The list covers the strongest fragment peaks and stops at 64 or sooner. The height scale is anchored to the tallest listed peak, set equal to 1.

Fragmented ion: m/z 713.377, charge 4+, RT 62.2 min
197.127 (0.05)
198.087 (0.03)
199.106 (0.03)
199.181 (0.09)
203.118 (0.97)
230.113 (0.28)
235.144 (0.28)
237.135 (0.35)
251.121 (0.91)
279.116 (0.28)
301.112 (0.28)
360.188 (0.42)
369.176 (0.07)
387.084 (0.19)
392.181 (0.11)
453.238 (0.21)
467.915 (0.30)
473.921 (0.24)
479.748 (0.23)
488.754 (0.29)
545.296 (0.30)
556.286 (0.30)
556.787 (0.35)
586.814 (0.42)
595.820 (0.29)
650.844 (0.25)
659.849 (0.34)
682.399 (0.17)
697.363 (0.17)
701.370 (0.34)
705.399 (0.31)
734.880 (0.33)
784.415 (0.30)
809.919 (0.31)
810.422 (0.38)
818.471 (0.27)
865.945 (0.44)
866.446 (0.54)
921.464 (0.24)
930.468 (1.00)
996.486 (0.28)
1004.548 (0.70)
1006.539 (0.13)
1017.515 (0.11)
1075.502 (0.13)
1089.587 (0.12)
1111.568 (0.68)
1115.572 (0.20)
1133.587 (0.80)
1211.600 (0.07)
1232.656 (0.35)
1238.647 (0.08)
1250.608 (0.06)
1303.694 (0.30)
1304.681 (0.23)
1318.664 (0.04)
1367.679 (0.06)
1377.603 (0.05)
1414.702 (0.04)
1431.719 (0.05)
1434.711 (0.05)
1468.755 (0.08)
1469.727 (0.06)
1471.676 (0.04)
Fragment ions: 705.399: y(6) | 818.471: y(7) +I | 1004.548: y(9) +GE | 1133.587: y(10) +E | 1232.656: y(11) +V | 1303.694: y(12) +A | 237.135: b(2) +HV | 360.188: b(6)^2 | 453.238: b(8)^2 +VS | 488.754: b(9)^2 +A | 1089.587: b(10) +L | 545.296: b(10)^2 | 595.820: b(11)^2 +T | 659.849: b(12)^2 +Q | 473.921: b(13)^3 +T | 809.919: b(15)^2 +QA | 1115.572: y(10)-H2O | 1414.702: y(13)-NH3 | 479.748: b(9)-H2O^2 | 586.814: b(11)-H2O^2 | 650.844: b(12)-H2O^2 | 701.370: b(13)-H2O^2 | 230.113: internal-TQ | 810.422: b(15)^2 iso1
Matches: {"HVMTLHVSALTQTQAVEGEIDLAKMK": "99%"}
Chemical formula: C123H208N34O39S2
Explained intensity: 45%
Bond coverage: 14 of 25
Species: Mus musculus
Measured neutral mass: 2849.479 Da

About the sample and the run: The sample comes from Mus musculus. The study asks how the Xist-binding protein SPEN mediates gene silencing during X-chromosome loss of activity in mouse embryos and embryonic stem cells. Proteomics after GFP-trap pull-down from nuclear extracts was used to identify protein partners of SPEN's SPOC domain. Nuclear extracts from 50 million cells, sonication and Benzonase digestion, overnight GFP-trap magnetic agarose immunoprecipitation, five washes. Recorded for this sample: material: nuclear extract; extract: GFP-trap immunoprecipitate. Proteins were subjected to digestion with trypsin. Which instrument and fragmentation? Q Exactive HF-X and HCD.